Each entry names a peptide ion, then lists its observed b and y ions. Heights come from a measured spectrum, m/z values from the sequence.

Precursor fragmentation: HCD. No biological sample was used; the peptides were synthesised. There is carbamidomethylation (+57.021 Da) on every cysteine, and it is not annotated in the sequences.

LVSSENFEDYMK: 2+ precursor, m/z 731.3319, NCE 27
BEGIN PEAKS
147.113: 10% = y1
213.160: 36% = b2
278.153: 6% = y2
300.192: 5% = b3
441.217: 7% = y3
556.244: 9% = y4
625.256: 6% = y10++
674.790: 22% = y11++
685.286: 13% = y5
832.355: 7% = y6
946.398: 19% = y7
1075.440: 16% = y8
1162.472: 23% = y9
1249.504: 100% = y10
1348.573: 8% = y11
END PEAKS

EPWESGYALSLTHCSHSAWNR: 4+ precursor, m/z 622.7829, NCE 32
BEGIN PEAKS
175.119: 7% = y1
227.103: 2% = b2
289.162: 3% = y2
385.502: 1% = y9+++
385.688: 2% = y6++
413.182: 5% = b3
456.879: 3% = y11+++
475.241: 9% = y3
485.890: 9% = y12+++
509.220: 10% = y8++
523.584: 9% = y13+++
546.278: 9% = y4
547.263: 7% = y14+++
577.749: 34% = y9++
601.618: 5% = y15+++
619.274: 4% = b16+++
620.625: 6% = y16+++
628.273: 44% = y10++
633.310: 22% = y5
649.636: 13% = y17+++
684.815: 26% = y11++
686.278: 4% = b6
692.650: 4% = y18+++
728.331: 100% = y12++
754.676: 1% = y19+++
770.369: 7% = y6
784.873: 48% = y13++
820.392: 39% = y14++
849.341: 5% = b7
857.401: 12% = y7
901.923: 6% = y15++
920.378: 7% = b8
930.434: 7% = y16++
973.950: 14% = y17++
1017.432: 18% = y8
1033.463: 1% = b9
1038.471: 3% = y18++
1154.491: 7% = y9
1255.539: 3% = y10
1455.655: 2% = y12
END PEAKS

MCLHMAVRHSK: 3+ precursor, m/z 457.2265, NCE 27
BEGIN PEAKS
147.113: 3% = y1
234.145: 3% = y2
292.078: 15% = b2
349.209: 2% = y6++
371.204: 2% = y3
405.162: 2% = b3
414.729: 7% = y7++
483.259: 42% = y8++
527.305: 3% = y4
539.801: 58% = y9++
542.221: 5% = b4
568.767: 4% = b9++
612.283: 4% = b10++
619.816: 100% = y10++
626.373: 4% = y5
697.410: 11% = y6
828.451: 15% = y7
965.510: 3% = y8
END PEAKS

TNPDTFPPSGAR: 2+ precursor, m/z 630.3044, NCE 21
BEGIN PEAKS
216.098: 14% = b2
428.178: 2% = b4
487.262: 2% = y5
522.759: 100% = y10++
529.225: 3% = b5
579.781: 3% = y11++
584.315: 40% = y6
676.294: 10% = b6
731.383: 8% = y7
832.431: 5% = y8
947.458: 2% = y9
1044.511: 20% = y10
END PEAKS

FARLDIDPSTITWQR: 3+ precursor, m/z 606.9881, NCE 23
BEGIN PEAKS
175.119: 4% = y1
295.656: 7% = y4++
303.178: 8% = y2
352.198: 7% = y5++
402.722: 6% = y6++
416.222: 29% = b7++
464.748: 15% = b8++
489.257: 35% = y3
494.764: 64% = y8++
508.264: 11% = b9++
552.278: 5% = y9++
558.788: 9% = b10++
590.305: 100% = y4
603.325: 6% = b5
615.330: 5% = b11++
665.854: 14% = b12++
703.389: 36% = y5
716.409: 11% = b6
804.436: 28% = y6
831.436: 86% = b7
891.468: 11% = y7
928.489: 2% = b8
988.521: 11% = y8
1015.521: 9% = b9
1116.568: 13% = b10
1229.652: 2% = b11
END PEAKS

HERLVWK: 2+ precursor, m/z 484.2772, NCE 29
BEGIN PEAKS
147.113: 76% = y1
267.109: 15% = b2
318.185: 27% = b5++
333.192: 53% = y2
411.224: 21% = b6++
423.210: 12% = b3
536.294: 15% = b4
635.362: 100% = b5
701.446: 23% = y5
821.442: 63% = b6
830.488: 47% = y6
END PEAKS

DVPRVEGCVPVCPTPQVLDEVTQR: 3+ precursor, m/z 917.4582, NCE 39
BEGIN PEAKS
175.119: 40% = y1
215.103: 11% = b2
303.178: 14% = y2
312.155: 5% = b3
404.225: 25% = y3
457.213: 11% = b8++
468.257: 11% = b4
503.294: 33% = y4
555.274: 5% = b10++
567.325: 2% = b5
592.817: 7% = y10++
632.336: 99% = y5
696.367: 23% = b6
747.363: 42% = y6
753.389: 10% = b7
860.447: 68% = y7
896.429: 5% = b16++
913.420: 60% = b8
919.477: 4% = y16++
959.516: 47% = y8
1012.488: 59% = b9
1087.574: 17% = y9
1109.541: 4% = b10
1184.627: 100% = y10
1208.609: 21% = b11
1285.675: 7% = y11
1368.640: 9% = b12
1382.727: 54% = y12
1542.758: 7% = y13
END PEAKS

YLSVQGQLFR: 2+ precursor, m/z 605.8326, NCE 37
BEGIN PEAKS
175.119: 23% = y1
277.155: 26% = b2
322.187: 9% = y2
364.187: 9% = b3
435.271: 7% = y3
563.330: 4% = y4
620.352: 42% = y5
748.410: 49% = y6
847.478: 21% = y7
934.510: 100% = y8
1047.595: 8% = y9
END PEAKS

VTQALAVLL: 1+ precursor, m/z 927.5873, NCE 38
BEGIN PEAKS
201.123: 30% = b2
329.182: 61% = b3
400.219: 100% = b4
513.303: 35% = b5
584.340: 27% = b6
683.409: 11% = b7
END PEAKS

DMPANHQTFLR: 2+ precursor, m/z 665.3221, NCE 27
BEGIN PEAKS
175.119: 4% = y1
247.075: 3% = b2
435.271: 2% = y3
458.243: 5% = y7++
493.762: 2% = y8++
536.319: 3% = y4
542.288: 100% = y9++
607.809: 20% = y10++
664.378: 6% = y5
666.266: 2% = b6
801.437: 8% = y6
915.480: 5% = y7
986.517: 5% = y8
1083.569: 13% = y9
END PEAKS

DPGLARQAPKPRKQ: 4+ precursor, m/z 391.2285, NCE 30
BEGIN PEAKS
147.076: 11% = y1
213.087: 5% = b2
264.666: 7% = y4++
270.108: 2% = b3
370.228: 5% = y9+++
377.240: 6% = y6++
393.907: 13% = y10+++
412.759: 2% = y7++
431.602: 9% = y11+++
450.609: 100% = y12+++
482.960: 24% = y13+++
528.325: 40% = y4
590.357: 8% = y10++
646.899: 2% = y11++
656.420: 3% = y5
675.410: 6% = y12++
753.473: 4% = y6
END PEAKS

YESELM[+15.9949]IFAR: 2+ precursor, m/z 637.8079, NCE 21
BEGIN PEAKS
175.119: 5% = y1
246.156: 15% = y2
293.113: 77% = b2
380.145: 9% = b3
383.718: 2% = y6++
393.224: 17% = y3
491.755: 21% = y8++
506.309: 14% = y4
509.188: 7% = b4
556.276: 6% = y9++
622.272: 6% = b5
653.344: 24% = y5
766.428: 19% = y6
769.307: 5% = b6
882.391: 7% = b7
895.471: 10% = y7
982.503: 100% = y8
1029.460: 5% = b8
1100.497: 2% = b9
1111.545: 4% = y9
END PEAKS

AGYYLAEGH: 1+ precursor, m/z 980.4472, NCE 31
BEGIN PEAKS
156.077: 68% = y1
213.098: 100% = y2
292.129: 80% = b3
342.141: 73% = y3
413.178: 98% = y4
455.193: 39% = b4
526.262: 42% = y5
568.277: 25% = b5
639.314: 15% = b6
689.325: 21% = y6
768.356: 7% = b7
852.389: 4% = y7
END PEAKS